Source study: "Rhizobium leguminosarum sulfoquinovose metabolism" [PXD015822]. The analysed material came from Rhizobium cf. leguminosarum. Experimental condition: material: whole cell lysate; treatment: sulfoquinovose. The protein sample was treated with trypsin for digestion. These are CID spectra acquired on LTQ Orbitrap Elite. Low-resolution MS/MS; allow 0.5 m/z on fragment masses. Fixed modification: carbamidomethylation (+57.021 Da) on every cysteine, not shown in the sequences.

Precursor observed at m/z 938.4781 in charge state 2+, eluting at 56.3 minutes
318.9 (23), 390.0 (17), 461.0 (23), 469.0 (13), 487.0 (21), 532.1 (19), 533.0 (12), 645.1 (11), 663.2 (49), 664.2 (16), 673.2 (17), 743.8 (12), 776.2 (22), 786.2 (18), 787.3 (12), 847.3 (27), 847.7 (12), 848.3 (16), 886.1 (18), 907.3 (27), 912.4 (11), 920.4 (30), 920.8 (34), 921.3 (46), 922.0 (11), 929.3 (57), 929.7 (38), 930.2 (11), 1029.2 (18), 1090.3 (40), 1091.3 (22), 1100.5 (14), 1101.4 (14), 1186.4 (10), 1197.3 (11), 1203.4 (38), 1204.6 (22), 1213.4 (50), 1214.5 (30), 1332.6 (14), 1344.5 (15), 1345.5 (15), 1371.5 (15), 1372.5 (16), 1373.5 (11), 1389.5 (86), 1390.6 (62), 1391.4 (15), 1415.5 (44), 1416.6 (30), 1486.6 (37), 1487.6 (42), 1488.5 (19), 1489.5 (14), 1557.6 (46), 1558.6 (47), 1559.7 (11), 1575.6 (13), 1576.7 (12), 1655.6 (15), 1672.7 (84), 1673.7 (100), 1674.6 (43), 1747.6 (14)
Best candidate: KATSVGEINEAIMAAAN[+0.9840]GK
Reliability: 0.95
PTMs: deamidation on N17
Elemental formula: C78H134N22O29S
Calculated mass: 1874.9408 Da
Precursor mass error: +0.5 ppm
Explained intensity: 78%
Bonds covered: 15 of 18
Measured neutral mass: 1874.942 Da
Residues whose order the peaks leave open: A2-T3, N9-E10, G18-K19
Assignments:
318.9: y3 +N[+0.9840]GK
390.0: y4 +A
461.0: y5 +A
532.1: y6 +A
663.2: y7 +M
776.2: y8 +I
847.3: y9 +A
1090.3: y11 +NE
1203.4: y12 +I
1332.6: y13 +E
1389.5: y14 +G
1488.5: y15 +V
1575.6: y16 +S
1747.6: y18 +AT
487.0: b5
673.2: b7 +GE
786.2: b8 +I
1029.2: b10 +NE
1100.5: b11 +A
1213.4: b12 +I
1344.5: b13 +M
1415.5: b14 +A
1486.6: b15 +A
743.8: b15++
1557.6: b16 +A
1672.7: b17 +N[+0.9840]
1186.4: y12-NH3
1371.5: y14-H2O
1372.5: y14-NH3
469.0: b5-H2O
1655.6: b17-NH3
645.1: y7-H2O or a7
929.3: parent-H2O++
664.2: y7 isotope
1091.3: y11 isotope
1204.6: y12 isotope
1214.5: b12 isotope
1345.5: b13 isotope
1373.5: y14-NH3 isotope
1390.6: y14 isotope
1416.6: b14 isotope
1487.6: b15 isotope
1489.5: y15 isotope
1558.6: b16 isotope
1576.7: y16 isotope
1673.7: b17 isotope